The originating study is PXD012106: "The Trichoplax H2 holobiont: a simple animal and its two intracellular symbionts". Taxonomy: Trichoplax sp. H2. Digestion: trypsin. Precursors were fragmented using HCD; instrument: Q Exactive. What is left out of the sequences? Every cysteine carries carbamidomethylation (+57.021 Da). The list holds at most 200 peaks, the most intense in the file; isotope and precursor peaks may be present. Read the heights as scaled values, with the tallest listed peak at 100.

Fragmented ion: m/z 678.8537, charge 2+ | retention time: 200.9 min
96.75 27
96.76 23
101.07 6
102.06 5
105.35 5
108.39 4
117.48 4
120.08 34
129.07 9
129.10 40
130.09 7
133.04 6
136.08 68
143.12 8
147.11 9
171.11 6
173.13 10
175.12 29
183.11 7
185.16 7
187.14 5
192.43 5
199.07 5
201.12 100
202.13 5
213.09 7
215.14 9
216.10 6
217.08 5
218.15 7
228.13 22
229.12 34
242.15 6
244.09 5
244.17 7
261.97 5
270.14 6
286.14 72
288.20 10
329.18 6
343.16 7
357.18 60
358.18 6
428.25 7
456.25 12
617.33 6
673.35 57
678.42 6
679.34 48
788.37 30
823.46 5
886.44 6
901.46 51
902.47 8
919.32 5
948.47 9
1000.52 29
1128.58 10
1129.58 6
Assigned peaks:
- internal GA-CO, 101.07
- E immonium, 102.06
- internal GA, 129.07
- y1-H2O, 129.10
- y1-NH3, 130.09
- internal IG-CO, 143.12
- y1, 147.11
- internal IG, 171.11
- internal ES-H2O, 199.07
- a2, 201.12
- a2 13C, 202.13
- internal DP, 213.09
- internal ES, 217.08
- y2, 218.15
- internal GAV, 228.13
- b2, 229.12
- internal IGA, 242.15
- b3, 286.14
- a4, 329.18
- b4, 357.18
- b4 13C, 358.18
- a5, 428.25
- b5, 456.25
- y7, 673.35
- y8, 788.37
- y9, 901.46
- y9 13C, 902.47
- y10, 1000.52
- y12, 1128.58
- y12 13C, 1129.58
Interpretation: DIGAVLDPESAAAK
ID confidence: 0.99
Calculated monoisotopic mass: 1355.6933 Da
Backbone bonds with an ion: 8 of 13
Neutral mass: 1355.693 Da